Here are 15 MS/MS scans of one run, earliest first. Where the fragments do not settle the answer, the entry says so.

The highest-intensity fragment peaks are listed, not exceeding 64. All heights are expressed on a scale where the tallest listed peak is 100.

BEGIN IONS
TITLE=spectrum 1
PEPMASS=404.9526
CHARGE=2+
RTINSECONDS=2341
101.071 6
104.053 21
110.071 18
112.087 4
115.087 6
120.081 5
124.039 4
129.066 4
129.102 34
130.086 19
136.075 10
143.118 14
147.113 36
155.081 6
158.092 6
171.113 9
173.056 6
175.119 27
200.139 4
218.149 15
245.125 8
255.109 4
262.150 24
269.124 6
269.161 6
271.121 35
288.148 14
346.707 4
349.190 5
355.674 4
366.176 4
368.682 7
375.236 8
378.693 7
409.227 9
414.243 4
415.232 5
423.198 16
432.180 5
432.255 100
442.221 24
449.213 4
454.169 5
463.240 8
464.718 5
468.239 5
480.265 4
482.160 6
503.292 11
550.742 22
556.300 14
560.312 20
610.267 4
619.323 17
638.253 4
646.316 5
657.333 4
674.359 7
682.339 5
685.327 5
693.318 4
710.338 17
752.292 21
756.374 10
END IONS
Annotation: none made
Proposed peptide: unassigned
A peptide near this m/z would explain some peaks: MRPGPNGAGLSR, charge 3, m/z 404.88; its peaks: y1 175.12, y2 262.15, b2 288.15, y3 375.24, y4 432.26, b4 442.22, y5 503.29, y6 560.31, y7 674.36, b7 710.34

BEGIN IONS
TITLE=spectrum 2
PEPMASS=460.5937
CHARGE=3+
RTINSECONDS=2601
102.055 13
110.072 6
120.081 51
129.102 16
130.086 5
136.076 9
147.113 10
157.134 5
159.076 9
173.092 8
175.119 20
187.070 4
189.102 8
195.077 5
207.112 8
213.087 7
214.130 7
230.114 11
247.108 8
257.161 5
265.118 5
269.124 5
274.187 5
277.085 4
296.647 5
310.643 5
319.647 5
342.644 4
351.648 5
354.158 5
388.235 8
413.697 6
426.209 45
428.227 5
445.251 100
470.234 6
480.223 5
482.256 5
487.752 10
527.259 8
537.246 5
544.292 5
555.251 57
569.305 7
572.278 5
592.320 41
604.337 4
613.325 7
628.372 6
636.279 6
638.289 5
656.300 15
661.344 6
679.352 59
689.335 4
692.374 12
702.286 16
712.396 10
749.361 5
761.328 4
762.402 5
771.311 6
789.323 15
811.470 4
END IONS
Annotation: none made
Proposed peptide: unassigned
A peptide near this m/z would explain some peaks: RGPDEM(+15.99)SFGNVR, charge 3, m/z 460.88; its peaks: y1 175.12, b2 214.13, y2 274.19, b4 426.21, y4 445.25, b5 555.25, y5 592.32, y6 679.35, b6 702.29, b7 789.32

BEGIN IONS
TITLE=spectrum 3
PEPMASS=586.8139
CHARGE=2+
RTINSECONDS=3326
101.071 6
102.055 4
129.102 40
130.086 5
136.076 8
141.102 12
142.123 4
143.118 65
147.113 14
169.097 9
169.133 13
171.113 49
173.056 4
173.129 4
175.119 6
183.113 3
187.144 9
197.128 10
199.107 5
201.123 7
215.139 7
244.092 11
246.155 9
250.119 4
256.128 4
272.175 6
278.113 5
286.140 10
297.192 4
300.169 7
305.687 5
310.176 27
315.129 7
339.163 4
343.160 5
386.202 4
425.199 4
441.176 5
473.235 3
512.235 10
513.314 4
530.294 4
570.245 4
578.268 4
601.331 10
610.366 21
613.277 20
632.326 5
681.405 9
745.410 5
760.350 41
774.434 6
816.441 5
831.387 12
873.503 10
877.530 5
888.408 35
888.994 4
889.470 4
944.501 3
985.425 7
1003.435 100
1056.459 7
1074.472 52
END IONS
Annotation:
mz,ion
129.10,y1-H2O
147.11,y1
201.12,a2
101.07,Imm-Q
130.09,y1-NH3
816.44,y8
632.33,y6
745.41,y7
102.06,a1
339.16,b3-H2O
944.50,y9
Proposed peptide: EVQAIEGVAEK (tentative)
Probable co-eluting peptide: VADGAFTSDYK, charge 2, m/z 587.27; its peaks: b2 171.11, b3 286.14, y2 310.18, b4 343.16, y4 512.24, y6 760.35, y7 831.39, y8 888.41, y9 1003.44, y10 1074.47

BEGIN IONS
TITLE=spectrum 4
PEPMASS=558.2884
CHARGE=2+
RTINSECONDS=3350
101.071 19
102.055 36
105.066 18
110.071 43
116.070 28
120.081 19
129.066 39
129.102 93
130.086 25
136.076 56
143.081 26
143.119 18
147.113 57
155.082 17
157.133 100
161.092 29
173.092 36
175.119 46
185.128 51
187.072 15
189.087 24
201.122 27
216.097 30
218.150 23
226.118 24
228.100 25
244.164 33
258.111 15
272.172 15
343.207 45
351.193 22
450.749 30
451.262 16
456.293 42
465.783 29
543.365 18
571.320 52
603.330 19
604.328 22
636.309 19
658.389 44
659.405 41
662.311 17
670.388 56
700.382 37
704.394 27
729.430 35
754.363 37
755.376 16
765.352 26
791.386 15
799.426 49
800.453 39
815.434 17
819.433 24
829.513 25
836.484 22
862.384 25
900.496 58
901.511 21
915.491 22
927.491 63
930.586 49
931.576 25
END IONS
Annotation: none made
Proposed peptide: unidentified

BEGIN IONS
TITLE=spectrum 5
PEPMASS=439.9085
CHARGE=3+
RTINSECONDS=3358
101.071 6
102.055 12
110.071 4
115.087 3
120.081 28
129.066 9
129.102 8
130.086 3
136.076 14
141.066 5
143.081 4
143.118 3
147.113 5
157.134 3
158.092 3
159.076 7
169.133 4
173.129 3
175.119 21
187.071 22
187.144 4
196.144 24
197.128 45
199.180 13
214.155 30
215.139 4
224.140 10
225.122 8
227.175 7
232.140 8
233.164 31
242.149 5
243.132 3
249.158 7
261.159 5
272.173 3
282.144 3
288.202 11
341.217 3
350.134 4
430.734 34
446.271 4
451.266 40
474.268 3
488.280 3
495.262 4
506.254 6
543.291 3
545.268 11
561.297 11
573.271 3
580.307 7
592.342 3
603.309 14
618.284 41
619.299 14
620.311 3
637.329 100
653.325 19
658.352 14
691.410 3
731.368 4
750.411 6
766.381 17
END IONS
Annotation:
mz,ion
175.12,y1
658.35,b6
102.06,Imm-E
561.30,y5
545.27,b5
232.14,y2
446.27,y4
543.29,y5-H2O
158.09,y1-NH3
Proposed peptide: RTSAELVDTLGR (fairly confident)
Mods: none
Precursor error: -0.9 ppm
Matched intensity: 11%
Probable co-eluting peptide: QIGEYLR, charge 2, m/z 439.74; its peaks: b2 242.15, y2 288.20, y3 451.27, y4 580.31, y5 637.33, y6 750.41

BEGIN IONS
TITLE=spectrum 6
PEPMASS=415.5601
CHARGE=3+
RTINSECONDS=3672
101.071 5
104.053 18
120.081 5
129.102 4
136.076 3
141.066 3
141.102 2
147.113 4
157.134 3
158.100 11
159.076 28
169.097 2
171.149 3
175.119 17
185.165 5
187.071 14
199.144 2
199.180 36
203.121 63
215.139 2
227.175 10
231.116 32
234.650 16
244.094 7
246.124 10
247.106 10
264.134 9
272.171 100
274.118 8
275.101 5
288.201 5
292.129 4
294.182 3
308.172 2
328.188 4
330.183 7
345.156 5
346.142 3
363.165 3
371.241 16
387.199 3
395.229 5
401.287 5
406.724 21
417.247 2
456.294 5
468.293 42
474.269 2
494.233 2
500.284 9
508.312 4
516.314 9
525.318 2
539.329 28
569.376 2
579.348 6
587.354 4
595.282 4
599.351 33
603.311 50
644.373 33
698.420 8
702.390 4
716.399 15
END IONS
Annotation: none made
Proposed peptide: no peptide assigned
A peptide near this m/z would explain some peaks: MVVIDPR, charge 2, m/z 415.23; its peaks: y1 175.12, b2 231.12, y2 272.17, b3 330.18, y3 387.20, y4 500.28, y5 599.35, y6 698.42

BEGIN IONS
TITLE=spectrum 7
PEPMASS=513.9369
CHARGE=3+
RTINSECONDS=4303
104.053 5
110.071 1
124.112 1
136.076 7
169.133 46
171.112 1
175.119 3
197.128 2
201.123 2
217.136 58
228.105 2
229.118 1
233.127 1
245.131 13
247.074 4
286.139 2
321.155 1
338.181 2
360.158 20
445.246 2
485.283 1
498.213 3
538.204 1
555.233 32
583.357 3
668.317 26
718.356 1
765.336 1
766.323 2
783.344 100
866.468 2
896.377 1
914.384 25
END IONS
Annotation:
mz,ion
136.08,Imm-Y
175.12,y1
583.36,y5
866.47,y8
110.07,Imm-H
233.13,a2
Proposed peptide: YPYIHPADPTIPR (tentative)
Probable co-eluting peptide: LMDIGC(+57.02)YR, charge 2, m/z 514.24; its peaks: b2 245.13, y2 338.18, b3 360.16, y3 498.21, y4 555.23, y5 668.32, y6 783.34, y7 914.38

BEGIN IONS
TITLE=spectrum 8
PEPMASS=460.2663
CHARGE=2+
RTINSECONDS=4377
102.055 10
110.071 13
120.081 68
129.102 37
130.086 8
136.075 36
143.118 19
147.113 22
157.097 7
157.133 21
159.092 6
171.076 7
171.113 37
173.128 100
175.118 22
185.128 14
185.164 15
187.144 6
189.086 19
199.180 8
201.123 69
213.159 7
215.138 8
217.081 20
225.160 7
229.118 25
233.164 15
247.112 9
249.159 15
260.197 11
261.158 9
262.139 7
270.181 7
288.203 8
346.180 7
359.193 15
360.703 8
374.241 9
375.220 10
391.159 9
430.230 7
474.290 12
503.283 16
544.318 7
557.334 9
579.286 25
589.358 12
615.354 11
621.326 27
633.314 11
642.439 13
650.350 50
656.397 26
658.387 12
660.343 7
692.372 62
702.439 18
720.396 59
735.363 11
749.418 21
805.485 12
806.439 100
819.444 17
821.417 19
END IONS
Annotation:
mz,ion
806.44,y7
120.08,Imm-F
650.35,y5
129.10,y1-H2O
171.11,b2
147.11,y1
749.42,y6
143.12,a2
503.28,y4
260.20,y2
102.06,Imm-E
391.16,internal-FEN
374.24,y3
130.09,y1-NH3
660.34,b6
270.18,b3
Proposed peptide: IGVFENIK (confident)
Mods: none
Precursor error: +0.6 ppm
Matched intensity: 33%

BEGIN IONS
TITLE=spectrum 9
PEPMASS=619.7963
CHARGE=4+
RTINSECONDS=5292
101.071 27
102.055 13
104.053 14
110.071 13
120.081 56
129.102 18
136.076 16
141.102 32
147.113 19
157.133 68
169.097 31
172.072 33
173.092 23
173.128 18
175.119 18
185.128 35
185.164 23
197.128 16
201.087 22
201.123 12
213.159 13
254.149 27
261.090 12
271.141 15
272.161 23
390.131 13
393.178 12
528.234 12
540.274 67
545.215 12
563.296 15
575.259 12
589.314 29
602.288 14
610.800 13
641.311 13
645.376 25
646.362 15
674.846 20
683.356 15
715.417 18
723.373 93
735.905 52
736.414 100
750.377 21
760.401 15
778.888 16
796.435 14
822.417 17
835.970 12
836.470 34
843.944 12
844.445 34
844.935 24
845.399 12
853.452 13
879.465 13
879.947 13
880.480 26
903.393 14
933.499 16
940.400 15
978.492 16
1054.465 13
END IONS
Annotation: none made
Proposed peptide: no peptide assigned

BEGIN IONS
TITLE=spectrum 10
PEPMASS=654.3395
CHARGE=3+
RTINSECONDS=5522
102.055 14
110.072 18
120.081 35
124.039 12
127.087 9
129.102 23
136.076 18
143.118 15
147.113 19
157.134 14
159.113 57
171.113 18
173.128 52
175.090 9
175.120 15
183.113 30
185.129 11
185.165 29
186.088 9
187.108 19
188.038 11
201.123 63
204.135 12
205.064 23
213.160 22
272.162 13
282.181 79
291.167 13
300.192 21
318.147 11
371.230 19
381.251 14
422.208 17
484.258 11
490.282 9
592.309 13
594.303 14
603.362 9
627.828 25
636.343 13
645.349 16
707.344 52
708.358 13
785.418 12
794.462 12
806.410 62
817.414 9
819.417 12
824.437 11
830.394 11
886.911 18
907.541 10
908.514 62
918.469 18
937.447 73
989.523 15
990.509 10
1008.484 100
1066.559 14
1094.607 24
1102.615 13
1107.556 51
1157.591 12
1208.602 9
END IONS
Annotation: none made
Proposed peptide: no confident match
A peptide near this m/z would explain some peaks: VTVAMVDAVMSGK, charge 2, m/z 654.34; its peaks: y1 147.11, b2 201.12, y2 204.14, y3 291.17, b3 300.19, b4 371.23, y4 422.21, y6 592.31, y7 707.34, y8 806.41, y9 937.45, y10 1008.48, y11 1107.56, y12 1208.60

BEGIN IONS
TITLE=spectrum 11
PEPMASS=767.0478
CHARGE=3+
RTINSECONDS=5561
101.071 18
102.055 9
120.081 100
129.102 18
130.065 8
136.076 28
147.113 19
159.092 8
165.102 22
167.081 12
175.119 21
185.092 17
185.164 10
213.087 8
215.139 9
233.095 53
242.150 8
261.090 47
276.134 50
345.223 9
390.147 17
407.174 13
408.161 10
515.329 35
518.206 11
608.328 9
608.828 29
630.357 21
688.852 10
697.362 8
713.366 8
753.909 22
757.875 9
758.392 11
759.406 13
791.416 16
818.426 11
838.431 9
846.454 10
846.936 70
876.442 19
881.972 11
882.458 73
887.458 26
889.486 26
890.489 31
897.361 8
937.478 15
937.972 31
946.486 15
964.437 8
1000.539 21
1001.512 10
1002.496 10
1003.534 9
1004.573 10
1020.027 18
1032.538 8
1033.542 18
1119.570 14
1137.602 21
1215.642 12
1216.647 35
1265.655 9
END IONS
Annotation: none made
Proposed peptide: not identified

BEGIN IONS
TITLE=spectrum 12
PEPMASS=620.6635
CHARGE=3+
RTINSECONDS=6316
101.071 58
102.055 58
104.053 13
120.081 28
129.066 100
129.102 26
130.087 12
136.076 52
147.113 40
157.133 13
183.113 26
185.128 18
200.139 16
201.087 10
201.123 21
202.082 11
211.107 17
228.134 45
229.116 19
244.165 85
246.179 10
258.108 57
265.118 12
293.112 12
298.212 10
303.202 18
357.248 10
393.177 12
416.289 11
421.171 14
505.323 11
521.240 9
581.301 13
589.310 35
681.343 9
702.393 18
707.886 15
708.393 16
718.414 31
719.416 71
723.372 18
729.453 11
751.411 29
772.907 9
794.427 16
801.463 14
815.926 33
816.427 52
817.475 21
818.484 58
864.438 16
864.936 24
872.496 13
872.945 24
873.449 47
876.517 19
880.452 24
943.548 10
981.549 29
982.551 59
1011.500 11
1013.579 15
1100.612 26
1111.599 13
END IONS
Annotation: none made
Proposed peptide: unknown
A peptide near this m/z would explain some peaks: INSENSLSHFEALLGVK, charge 3, m/z 619.99; its peaks: y1 147.11, b2 228.13, y2 246.18, y3 303.20, y4 416.29, y7 729.45, y8 876.52, y9 1013.58, y10 1100.61

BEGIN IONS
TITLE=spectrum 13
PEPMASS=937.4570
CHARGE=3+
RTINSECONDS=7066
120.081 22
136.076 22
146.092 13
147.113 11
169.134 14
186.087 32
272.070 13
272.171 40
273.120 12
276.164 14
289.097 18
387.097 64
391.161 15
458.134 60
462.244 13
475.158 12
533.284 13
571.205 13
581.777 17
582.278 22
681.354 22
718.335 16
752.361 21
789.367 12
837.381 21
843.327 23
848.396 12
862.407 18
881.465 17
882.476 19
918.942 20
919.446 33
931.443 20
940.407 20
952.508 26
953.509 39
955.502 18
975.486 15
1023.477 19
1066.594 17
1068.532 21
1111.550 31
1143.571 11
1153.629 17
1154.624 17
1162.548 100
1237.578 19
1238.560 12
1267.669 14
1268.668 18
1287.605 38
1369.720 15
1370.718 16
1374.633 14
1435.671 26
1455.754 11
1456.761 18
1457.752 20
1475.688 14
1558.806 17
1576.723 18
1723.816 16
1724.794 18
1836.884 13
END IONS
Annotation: none made
Proposed peptide: none found

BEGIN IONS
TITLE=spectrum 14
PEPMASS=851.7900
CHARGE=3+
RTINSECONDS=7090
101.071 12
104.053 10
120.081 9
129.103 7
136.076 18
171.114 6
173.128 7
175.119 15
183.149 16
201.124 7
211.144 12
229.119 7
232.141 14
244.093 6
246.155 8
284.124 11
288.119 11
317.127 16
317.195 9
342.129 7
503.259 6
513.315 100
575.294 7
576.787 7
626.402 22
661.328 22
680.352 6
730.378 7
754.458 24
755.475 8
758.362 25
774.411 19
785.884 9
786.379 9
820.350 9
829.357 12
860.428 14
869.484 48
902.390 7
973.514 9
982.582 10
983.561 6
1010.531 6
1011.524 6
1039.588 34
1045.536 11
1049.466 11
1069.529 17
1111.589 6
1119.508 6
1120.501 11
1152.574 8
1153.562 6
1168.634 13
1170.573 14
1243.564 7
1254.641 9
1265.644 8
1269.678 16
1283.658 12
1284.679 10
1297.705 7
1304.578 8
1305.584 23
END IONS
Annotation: none made
Proposed peptide: no confident match
A peptide near this m/z would explain some peaks: MGQLAGNHFLTITEGLDQLPALGR, charge 3, m/z 851.45; its peaks: y1 175.12, y2 232.14, b3 317.13, y5 513.32, y6 626.40, y7 754.46, y8 869.48, y10 1039.59, b10 1069.53, y11 1168.63, b11 1170.57, y12 1269.68, b12 1283.66

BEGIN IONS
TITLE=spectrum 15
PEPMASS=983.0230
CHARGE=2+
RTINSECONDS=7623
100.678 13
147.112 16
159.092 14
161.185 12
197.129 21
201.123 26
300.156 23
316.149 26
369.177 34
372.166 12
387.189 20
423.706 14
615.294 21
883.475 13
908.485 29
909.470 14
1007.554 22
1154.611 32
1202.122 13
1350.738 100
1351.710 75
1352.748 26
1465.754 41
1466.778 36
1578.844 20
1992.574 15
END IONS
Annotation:
mz,ion
1350.74,y12
1465.75,y13
369.18,b4-H2O
1154.61,y10
908.49,y8
201.12,internal-LS
316.15,internal-SLD
300.16,b3
1007.55,y9
615.29,b6
197.13,internal-PV
387.19,b4
1578.84,y14
147.11,y1
Proposed peptide: EGLSLDPVFVTSSLEMLK (fairly confident)
Mods: none
Precursor error: +7.0 ppm
Matched intensity: 63%

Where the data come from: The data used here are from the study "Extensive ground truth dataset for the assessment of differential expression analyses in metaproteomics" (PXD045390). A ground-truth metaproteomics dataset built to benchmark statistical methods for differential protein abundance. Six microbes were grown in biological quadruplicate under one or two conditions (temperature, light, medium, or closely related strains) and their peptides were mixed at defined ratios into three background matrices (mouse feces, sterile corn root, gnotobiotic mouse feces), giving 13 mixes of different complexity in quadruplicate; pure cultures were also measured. Proteins were proteolysed with trypsin. The instrument in this experiment was Orbitrap Exploris 480; ions were fragmented by HCD.